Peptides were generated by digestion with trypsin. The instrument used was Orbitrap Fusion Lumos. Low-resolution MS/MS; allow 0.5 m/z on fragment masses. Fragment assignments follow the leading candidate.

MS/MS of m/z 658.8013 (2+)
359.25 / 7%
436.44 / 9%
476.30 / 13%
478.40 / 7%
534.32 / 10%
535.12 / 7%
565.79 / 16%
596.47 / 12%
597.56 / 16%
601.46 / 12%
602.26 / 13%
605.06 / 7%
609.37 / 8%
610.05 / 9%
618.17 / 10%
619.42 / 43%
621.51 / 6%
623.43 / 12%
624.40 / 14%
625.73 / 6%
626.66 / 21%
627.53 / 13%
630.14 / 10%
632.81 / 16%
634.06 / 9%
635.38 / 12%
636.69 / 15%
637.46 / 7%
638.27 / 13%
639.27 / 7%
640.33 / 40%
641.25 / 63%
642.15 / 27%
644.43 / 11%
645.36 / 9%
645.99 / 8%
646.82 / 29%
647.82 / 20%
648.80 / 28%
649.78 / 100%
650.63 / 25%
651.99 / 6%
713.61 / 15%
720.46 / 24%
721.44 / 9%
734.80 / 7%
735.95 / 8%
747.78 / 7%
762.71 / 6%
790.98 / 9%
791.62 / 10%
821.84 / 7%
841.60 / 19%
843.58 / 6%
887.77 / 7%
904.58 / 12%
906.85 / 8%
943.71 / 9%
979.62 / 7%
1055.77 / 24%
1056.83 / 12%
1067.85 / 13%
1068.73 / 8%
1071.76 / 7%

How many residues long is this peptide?
Length: 11 residues.

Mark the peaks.
649.78: parent-H2O^2+
1055.77: y(9)
841.60: y(7)
713.61: y(6)
476.30: b(4)
1056.83: y(9) isotope
436.44: y(4)
359.25: b(3)-H2O

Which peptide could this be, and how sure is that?
NM[Oxidation]DVQNYAFAK
Confidence: very likely
Alternatives: n/a

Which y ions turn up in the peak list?
y4, y6, y7 and y9.

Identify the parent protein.
Coatomer alpha subunit C-terminal domain-containing protein (SELMODRAFT_182327, D8SSL1), residues 1501 to 1511 (shared; other genes: 1).

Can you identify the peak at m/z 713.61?
The peak at m/z 713.61 is y(6): the last 6 residues (NYAFAK), charge 1+.

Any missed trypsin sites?
No site was missed.